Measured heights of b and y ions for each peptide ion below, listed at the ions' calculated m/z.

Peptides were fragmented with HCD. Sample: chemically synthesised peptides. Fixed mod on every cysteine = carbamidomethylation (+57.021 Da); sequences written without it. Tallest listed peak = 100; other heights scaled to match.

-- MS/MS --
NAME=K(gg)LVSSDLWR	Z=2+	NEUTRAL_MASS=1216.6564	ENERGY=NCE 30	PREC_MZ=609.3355
M/Z, height, Ion
175.119, 5, y1+
356.229, 16, b2+
361.198, 3, y2+
455.298, 23, b3+
474.282, 10, y3+
542.330, 2, b4+
589.309, 3, y4+
676.341, 10, y5+
744.389, 2, b6+
763.373, 60, y6+
857.473, 2, b7+
862.442, 100, y7+
975.526, 23, y8+

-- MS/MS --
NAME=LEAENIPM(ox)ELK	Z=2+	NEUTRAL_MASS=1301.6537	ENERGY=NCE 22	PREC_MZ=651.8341
M/Z, height, Ion
147.113, 5, y1+
243.134, 46, b2+
260.197, 3, y2+
314.171, 13, b3+
389.239, 2, y3+
443.214, 10, b4+
530.771, 15, y9++
536.275, 2, y4+
557.257, 9, b5+
595.292, 5, y10++
633.328, 100, y5+
670.341, 29, b6+
746.412, 12, y6+
860.455, 21, y7+
989.497, 12, y8+
1043.471, 2, b9+
1060.534, 45, y9+
1156.555, 3, b10+
1189.577, 2, y10+

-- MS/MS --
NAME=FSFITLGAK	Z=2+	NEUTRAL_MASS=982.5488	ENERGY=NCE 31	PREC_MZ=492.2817
M/Z, height, Ion
147.113, 8, y1+
218.150, 6, y2+
235.108, 35, b2+
275.171, 30, y3+
375.231, 2, y7++
382.176, 3, b3+
388.255, 20, y4+
489.303, 69, y5+
602.387, 58, y6+
749.456, 100, y7+
836.488, 82, y8+

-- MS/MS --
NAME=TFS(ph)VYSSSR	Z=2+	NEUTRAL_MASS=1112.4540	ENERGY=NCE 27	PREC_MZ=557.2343
M/Z, height, Ion
175.119, 2, y1+
249.123, 40, b2+
262.151, 2, y2+
300.143, 6, y5++
349.183, 10, y3+
416.122, 7, b3+
436.215, 40, y4+
506.710, 5, y8++
599.278, 100, y5+
698.347, 25, y6+
865.345, 58, y7+

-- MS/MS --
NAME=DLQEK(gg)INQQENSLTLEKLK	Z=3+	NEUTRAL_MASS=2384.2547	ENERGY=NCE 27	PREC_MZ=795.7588
M/Z, height, Ion
147.113, 13, y1+
229.118, 39, b2+
260.197, 14, y2+
357.177, 34, b3+
388.292, 12, y3+
486.219, 19, b4+
517.334, 11, y4+
523.316, 8, y9++
542.275, 9, b8++
587.838, 8, y10++
630.419, 17, y5+
651.867, 14, y11++
715.896, 14, y12++
728.357, 19, b5+
731.466, 51, y6+
771.363, 6, b12++
772.918, 65, y13++
829.460, 56, y14++
841.441, 23, b6+
844.550, 21, y7+
878.429, 6, b14++
931.582, 34, y8+
950.529, 61, y15++
955.484, 10, b7+
1015.050, 100, y16++
1045.625, 40, y9+
1079.079, 37, y17++
1174.668, 40, y10+
1302.726, 15, y11+

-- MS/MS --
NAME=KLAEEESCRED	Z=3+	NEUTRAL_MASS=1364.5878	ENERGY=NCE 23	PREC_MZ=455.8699
M/Z, height, Ion
134.045, 13, y1+
242.186, 7, b2+
263.087, 2, y2+
286.158, 4, b5++
290.113, 10, y4++
313.223, 13, b3+
333.629, 39, y5++
350.679, 8, b6++
394.195, 7, b7++
398.151, 4, y6++
419.188, 25, y3+
442.266, 31, b4+
462.672, 1, y7++
552.261, 8, b9++
571.309, 62, b5+
579.219, 64, y4+
616.782, 19, b10++
666.251, 100, y5+
700.351, 32, b6+
787.383, 3, b7+
795.294, 12, y6+

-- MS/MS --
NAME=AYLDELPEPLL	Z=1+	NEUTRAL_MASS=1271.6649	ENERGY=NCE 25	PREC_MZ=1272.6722
M/Z, height, Ion
342.239, 42, y3+
568.334, 100, y5+
592.261, 16, b5+
681.418, 8, y6+
705.345, 31, b6+
802.398, 4, b7+
931.441, 20, b8+
1028.494, 5, b9+
1141.578, 12, b10+

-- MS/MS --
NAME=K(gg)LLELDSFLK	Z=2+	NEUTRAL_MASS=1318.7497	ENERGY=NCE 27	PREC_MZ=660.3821
M/Z, height, Ion
147.113, 10, y1+
260.197, 6, y2+
356.229, 33, b2+
407.265, 3, y3+
469.313, 30, b3+
494.297, 14, y4+
598.356, 9, b4+
609.324, 12, y5+
711.440, 6, b5+
722.408, 21, y6+
826.467, 8, b6+
851.451, 39, y7+
913.499, 3, b7+
964.535, 100, y8+
1060.567, 8, b8+
1077.619, 16, y9+
1173.651, 8, b9+

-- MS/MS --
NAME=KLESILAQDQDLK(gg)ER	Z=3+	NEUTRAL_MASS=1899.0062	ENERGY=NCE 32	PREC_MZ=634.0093
M/Z, height, Ion
175.119, 20, y1+
242.186, 7, b2+
273.653, 2, y3++
304.162, 32, y2+
342.718, 4, b6++
371.229, 11, b3+
378.237, 6, b7++
442.266, 2, b8++
458.261, 8, b4+
499.779, 2, b9++
509.252, 3, y7++
546.299, 59, y3+
571.345, 65, b5+
608.799, 3, y9++
659.383, 69, y4+
665.341, 3, y10++
684.429, 72, b6+
755.466, 43, b7+
774.410, 100, y5+
883.525, 10, b8+
902.469, 44, y6+
998.552, 16, b9+
1017.496, 74, y7+
1145.555, 16, y8+
1216.592, 17, y9+
1241.637, 8, b11+
1329.676, 5, y10+

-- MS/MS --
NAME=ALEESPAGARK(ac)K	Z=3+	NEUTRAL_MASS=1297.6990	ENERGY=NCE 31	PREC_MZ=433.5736
M/Z, height, Ion
147.113, 3, y1+
185.128, 25, b2+
301.193, 4, y5++
314.171, 1, b3+
317.218, 2, y2+
336.711, 8, y6++
385.238, 100, y7++
428.754, 61, y8++
473.319, 3, y3+
493.275, 20, y9++
544.357, 5, y4+
557.796, 38, y10++
601.378, 36, y5+
614.338, 4, y11++
672.415, 28, y6+
769.468, 47, y7+
856.500, 17, y8+
985.543, 2, y9+

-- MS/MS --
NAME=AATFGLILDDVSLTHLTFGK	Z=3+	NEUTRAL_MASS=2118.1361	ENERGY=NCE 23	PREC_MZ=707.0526
M/Z, height, Ion
143.081, 11, b2+
244.129, 20, b3+
391.198, 5, b4+
448.219, 3, b5+
452.250, 2, y4+
551.816, 3, y10++
561.303, 8, b6+
609.330, 2, y11++
666.843, 20, y12++
674.387, 6, b7+
702.393, 5, y6+
723.385, 46, y13++
779.927, 60, y14++
787.471, 2, b8+
803.441, 5, y7+
836.469, 20, y15++
864.980, 100, y16++
938.514, 43, y17++
989.038, 34, y18++
1003.557, 5, y9+

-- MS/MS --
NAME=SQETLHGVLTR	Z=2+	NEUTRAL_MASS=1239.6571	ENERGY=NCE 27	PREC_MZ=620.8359
M/Z, height, Ion
175.119, 10, y1+
216.098, 48, b2+
276.167, 10, y2+
341.703, 10, y6++
345.140, 19, b3+
389.251, 19, y3+
446.188, 19, b4+
448.769, 14, y8++
488.319, 5, y4+
513.291, 33, y9++
545.341, 71, y5+
559.272, 10, b5+
577.320, 10, y10++
682.399, 100, y6+
696.331, 29, b6+
753.353, 5, b7+
795.484, 29, y7+
852.421, 10, b8+
896.531, 33, y8+
965.505, 5, b9+
1025.574, 48, y9+

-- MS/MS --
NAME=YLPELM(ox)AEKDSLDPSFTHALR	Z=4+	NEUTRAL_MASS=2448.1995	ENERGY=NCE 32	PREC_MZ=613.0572
M/Z, height, Ion
175.119, 6, y1+
248.653, 5, y4++
277.155, 19, b2+
288.203, 2, y2+
299.177, 6, y5++
359.240, 10, y3+
372.711, 7, y6++
416.227, 5, y7++
464.754, 100, y8++
496.299, 17, y4+
522.267, 11, y9++
597.347, 22, y5+
611.965, 2, y16+++
649.660, 8, y17+++
679.839, 3, y12++
725.025, 38, y19+++
743.886, 5, y13++
744.415, 19, y6+
763.370, 2, b6+
831.447, 16, y7+
843.926, 5, y15++
917.444, 7, y16++
928.500, 68, y8+
973.986, 7, y17++
1038.507, 3, y18++
1043.527, 12, y9+

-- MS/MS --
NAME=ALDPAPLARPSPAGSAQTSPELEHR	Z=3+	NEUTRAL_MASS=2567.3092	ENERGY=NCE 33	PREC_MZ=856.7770
M/Z, height, Ion
175.119, 20, y1+
185.128, 28, b2+
300.155, 18, b3+
312.178, 28, y2+
390.704, 15, y6++
397.208, 6, b4+
434.220, 5, y7++
441.220, 4, y3+
468.245, 7, b5+
554.305, 11, y4+
565.298, 2, b6+
683.347, 5, y5+
740.363, 3, y14++
780.400, 50, y6+
867.432, 31, y7+
910.456, 5, y17++
945.974, 6, y18++
968.480, 37, y8+
1002.516, 6, y19++
1051.043, 100, y20++
1086.561, 18, y21++
1089.605, 3, b11+
1096.538, 14, y9+
1135.088, 83, y22++
1167.575, 5, y10+
1192.601, 11, y23++
1254.607, 2, y11+
1257.695, 2, b13+
1311.629, 4, y12+
1472.786, 2, b16+
1479.719, 3, y14+
1663.803, 4, y16+